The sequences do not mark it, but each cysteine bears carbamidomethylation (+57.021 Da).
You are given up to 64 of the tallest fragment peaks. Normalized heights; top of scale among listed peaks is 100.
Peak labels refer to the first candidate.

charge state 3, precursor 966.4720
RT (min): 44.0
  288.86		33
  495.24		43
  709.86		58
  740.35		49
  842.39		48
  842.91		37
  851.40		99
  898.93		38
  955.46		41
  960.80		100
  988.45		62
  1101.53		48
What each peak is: y7 at 851.40, y8 at 988.45, y9 at 1101.53, y12++ at 709.86, b12++ at 740.35, b14++ at 842.39, b15++ at 898.93, b16++ at 955.46, parent-NH3+++ at 960.80
Proposed sequence: ERQEHELINNTDFGLLHNTDFAQR (confidence 0.60)

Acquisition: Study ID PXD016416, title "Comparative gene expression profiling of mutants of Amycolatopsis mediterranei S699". Derived from Amycolatopsis mediterranei S699. The sample: material: cells. Proteolytic enzyme: trypsin. The instrument was Q Exactive.